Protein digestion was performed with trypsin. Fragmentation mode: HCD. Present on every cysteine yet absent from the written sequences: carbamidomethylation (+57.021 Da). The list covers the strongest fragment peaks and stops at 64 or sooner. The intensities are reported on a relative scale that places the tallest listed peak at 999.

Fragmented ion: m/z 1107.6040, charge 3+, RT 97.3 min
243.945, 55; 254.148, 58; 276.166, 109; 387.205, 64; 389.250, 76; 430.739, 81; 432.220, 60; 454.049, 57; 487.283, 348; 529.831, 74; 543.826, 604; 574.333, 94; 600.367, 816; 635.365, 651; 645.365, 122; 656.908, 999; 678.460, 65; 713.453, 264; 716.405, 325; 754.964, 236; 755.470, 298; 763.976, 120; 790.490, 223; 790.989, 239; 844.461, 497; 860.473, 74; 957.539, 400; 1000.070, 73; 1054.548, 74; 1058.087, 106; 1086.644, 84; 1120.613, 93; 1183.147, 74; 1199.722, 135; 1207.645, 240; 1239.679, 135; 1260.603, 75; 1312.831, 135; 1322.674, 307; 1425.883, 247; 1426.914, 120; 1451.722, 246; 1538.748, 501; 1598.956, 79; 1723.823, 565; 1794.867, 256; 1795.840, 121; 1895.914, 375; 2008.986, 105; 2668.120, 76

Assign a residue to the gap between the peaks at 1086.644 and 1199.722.
For a gap of 113.078, the match is leucine or isoleucine (L/I), with residue mass 113.084.

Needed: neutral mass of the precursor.
Neutral mass: 3319.790 Da; formula: (m/z − 1.00728) × 3.

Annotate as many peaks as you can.
276.166 = y2 +TR, 389.250 = y3 +L, 574.333 = y5 +NA, 645.365 = y6 +A, 716.405 = y7 +A, 844.461 = y8 +Q, 957.539 = y9 +L, 1120.613 = y10 +Y, 1207.645 = y11 +S, 1322.674 = y12 +D, 1451.722 = y13 +E, 1538.748 = y14 +S, 1723.823 = y16 +GQ, 1794.867 = y17 +A, 1895.914 = y18 +T, 2008.986 = y19 +L, 635.365 = b5, 860.473 = b7 +PQ, 430.739 = b7++, 487.283 = b8++ +L, 1086.644 = b9 +L, 543.826 = b9++, 1199.722 = b10 +L, 600.367 = b10++, 656.908 = b11++ +L, 1425.883 = b12 +L, 713.453 = b12++, 763.976 = b13++ +T, 1000.070 = b18++, 754.964 = b13-H2O++, 755.470 = b13-NH3++, 790.490 = b14-H2O++, 790.989 = b14-NH3++, 678.460 = PQLLLL internal

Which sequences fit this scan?
IREHVPQLLLLLTAGQSEDSYLQAANALTR 0.99

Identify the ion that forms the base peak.
The annotation at m/z 656.908 is b11++, which stands for the first 11 residues (IREHVPQLLLL), charge 2+.